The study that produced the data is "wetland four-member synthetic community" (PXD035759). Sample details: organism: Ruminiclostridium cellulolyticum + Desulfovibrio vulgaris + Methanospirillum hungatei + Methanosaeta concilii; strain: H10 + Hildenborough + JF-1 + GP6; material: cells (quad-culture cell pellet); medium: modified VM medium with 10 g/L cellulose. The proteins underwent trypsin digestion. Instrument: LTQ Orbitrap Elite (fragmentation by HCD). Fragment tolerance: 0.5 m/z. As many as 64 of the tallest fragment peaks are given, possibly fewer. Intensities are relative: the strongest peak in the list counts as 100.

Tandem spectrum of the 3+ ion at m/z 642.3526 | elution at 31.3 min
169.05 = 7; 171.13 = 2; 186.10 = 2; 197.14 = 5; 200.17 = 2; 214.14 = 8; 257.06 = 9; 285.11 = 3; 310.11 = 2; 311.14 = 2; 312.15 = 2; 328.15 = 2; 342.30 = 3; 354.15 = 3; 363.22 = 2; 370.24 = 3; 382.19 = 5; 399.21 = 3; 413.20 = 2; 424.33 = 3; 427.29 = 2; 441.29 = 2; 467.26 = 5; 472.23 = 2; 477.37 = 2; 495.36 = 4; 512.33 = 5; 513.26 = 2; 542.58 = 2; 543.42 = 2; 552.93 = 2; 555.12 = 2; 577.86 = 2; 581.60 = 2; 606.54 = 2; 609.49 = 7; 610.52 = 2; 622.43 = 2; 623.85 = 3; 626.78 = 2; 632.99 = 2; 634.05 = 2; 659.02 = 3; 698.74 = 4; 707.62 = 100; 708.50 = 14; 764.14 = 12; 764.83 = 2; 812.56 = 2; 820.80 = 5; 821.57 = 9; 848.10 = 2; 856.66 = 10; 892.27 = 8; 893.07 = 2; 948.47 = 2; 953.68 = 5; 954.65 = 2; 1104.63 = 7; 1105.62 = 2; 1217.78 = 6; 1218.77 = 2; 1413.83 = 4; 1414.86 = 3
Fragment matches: 363.22 y3, 948.47 y8, 1104.63 y10, 1217.78 y11, 659.02 y12^2, 1413.83 y13, 707.62 y13^2, 764.14 y14^2, 856.66 y16^2, 892.27 y17^2, 214.14 b3, 285.11 b4, 399.21 b5, 512.33 b6, 821.57 b9, 382.19 b5-NH3, 495.36 b6-NH3, 186.10 a3, 513.26 b6 iso1, 1105.62 y10 iso1, 1218.77 y11 iso1, 1414.86 y13 iso1
Proposed sequence: AAAANIPVIGVNTRVDSEK (prob. 99%)
Formula: C82H141N25O28 | Mass error: -0.9 ppm | Explained intensity: 61% | Backbone bonds with an ion: 10 of 18 | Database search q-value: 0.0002 | Taxon: Ruminiclostridium cellulolyticum | Measured neutral mass: 1924.036 Da | Stretches of unproven order: G10-V11, N12-D16, S17-K19